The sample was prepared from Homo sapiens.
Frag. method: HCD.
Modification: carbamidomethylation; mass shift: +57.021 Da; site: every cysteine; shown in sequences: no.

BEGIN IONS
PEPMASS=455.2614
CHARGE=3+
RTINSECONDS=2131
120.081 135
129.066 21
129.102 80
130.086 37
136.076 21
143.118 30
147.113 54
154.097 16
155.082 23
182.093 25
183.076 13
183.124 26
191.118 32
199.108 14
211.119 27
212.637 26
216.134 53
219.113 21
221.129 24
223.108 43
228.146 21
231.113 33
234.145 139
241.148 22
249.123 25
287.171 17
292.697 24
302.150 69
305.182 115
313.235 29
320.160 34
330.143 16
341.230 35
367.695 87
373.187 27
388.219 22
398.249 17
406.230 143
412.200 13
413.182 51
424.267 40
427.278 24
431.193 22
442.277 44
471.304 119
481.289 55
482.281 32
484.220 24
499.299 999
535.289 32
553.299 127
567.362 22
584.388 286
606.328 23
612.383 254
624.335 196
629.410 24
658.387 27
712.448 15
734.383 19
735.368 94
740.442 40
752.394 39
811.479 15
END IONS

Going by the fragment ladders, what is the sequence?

Precursor m/z 455.2614, charge 3+, neutral mass 1362.762 Da.

y series, reading in from the C-terminus, initial value water plus a proton (19.018):
y1 147.113: +128.095 = K
y2 234.145: +87.032 = S
y3 305.182: +71.037 = A
y4 406.230: +101.048 = T
y5 553.299: +147.069 = F
y6 624.335: +71.036 = A
y7 752.394: +128.059 = Q
What remains between the final y ion and the whole peptide (MH+)? 611.38 = a gap of unknown composition

The b series goes from the N-terminus, and its starting value is a proton (1.007):
b2 228.146: +227.139 = possibly A + R, or L/I + N, or Q + V
b3 341.230: +113.084 = L/I
b4 442.277: +101.047 = T
b5 499.299: +57.022 = G
b6 612.383: +113.084 = L/I
b7 740.442: +128.059 = Q
b8 811.479: +71.037 = A

Putting the steps together: [gap 227.139]LTGLQAFTASK. This is not a full sequence. Leu and Ile weigh the same, so both are written L.

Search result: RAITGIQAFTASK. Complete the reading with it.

- RA: calculated 227.138, observed 227.139
The peptide's calculated mass is 1362.762 Da.

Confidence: very strong
Fragment ions:
120.081 → immonium F
129.102 → y(1)-18
130.086 → y(1)-17
147.113 → y(1)
191.118 → int(AF-28)
211.119 → b(2)-17
212.637 → b(4)-18(2+)
216.134 → y(2)-18
219.113 → int(AF)
221.129 → int(FT-28)
228.146 → b(2)
231.113 → int(FT-18)
234.145 → y(2)
241.148 → b(5)-18(2+)
249.123 → int(FT)
287.171 → y(3)-18
302.150 → int(AFT-18)
305.182 → y(3)
313.235 → a(3)
320.160 → int(AFT)
341.230 → b(3)
367.695 → y(7)-18(2+)
388.219 → y(4)-18
406.230 → y(4)
424.267 → b(4)-18
442.277 → b(4)
471.304 → a(5)
481.289 → b(5)-18
499.299 → b(5)
535.289 → y(5)-18
553.299 → y(5)
584.388 → a(6)
606.328 → y(6)-18
612.383 → b(6)
624.335 → y(6)
712.448 → a(7)
734.383 → y(7)-18
735.368 → y(7)-17
740.442 → b(7)
752.394 → y(7)
811.479 → b(8)